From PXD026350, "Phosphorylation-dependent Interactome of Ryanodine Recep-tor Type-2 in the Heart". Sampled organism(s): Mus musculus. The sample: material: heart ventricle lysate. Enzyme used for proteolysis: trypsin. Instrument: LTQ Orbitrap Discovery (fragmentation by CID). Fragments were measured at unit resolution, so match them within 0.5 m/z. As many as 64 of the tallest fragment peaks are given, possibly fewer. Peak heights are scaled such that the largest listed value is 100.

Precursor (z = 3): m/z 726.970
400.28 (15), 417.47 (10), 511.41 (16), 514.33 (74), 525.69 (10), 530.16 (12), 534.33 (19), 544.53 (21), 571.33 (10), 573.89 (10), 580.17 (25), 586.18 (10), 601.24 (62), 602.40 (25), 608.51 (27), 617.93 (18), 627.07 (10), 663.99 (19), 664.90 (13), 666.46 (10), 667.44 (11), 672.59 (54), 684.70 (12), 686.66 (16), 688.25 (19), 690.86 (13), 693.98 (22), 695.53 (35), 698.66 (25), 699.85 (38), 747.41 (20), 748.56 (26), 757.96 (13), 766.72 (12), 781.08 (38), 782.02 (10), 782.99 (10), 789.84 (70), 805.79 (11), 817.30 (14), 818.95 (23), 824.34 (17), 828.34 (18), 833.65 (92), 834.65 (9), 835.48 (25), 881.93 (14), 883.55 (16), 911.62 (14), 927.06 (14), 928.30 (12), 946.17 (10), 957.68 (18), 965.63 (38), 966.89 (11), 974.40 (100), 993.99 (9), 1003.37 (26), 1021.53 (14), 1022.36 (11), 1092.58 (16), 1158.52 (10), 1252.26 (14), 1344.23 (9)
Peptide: RSNC(cam)YM(ox)VC(cam)AGESM(ox)SPGQGR (secure)
Chemical formula: C83H135N29O32S4
Monoisotopic mass: 2177.8711 Da
Intensity explained: 59%
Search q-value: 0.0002
Species: Mus musculus
Precursor neutral mass: 2177.888 Da
Stretches of unproven order: R1-N3, C4-M6, G16-Q17, G18-R19
Peak identities:
  400.28 y4-NH3
  417.47 y4
  511.41 y10^2
  514.33 y5
  544.53 b8^2
  580.17 b9^2
  601.24 y6
  602.40 y6 isotope
  608.51 b10^2
  627.07 y12^2
  663.99 b11-H2O^2
  672.59 b11^2
  748.56 y7
  781.08 b13-H2O^2
  789.84 b13^2
  828.34 b6
  833.65 b14^2
  835.48 y8
  881.93 b15^2
  911.62 y16^2
  965.63 b17-H2O^2
  974.40 b17^2
  1021.53 y10
  1022.36 y10 isotope
  1092.58 y11
  1158.52 b9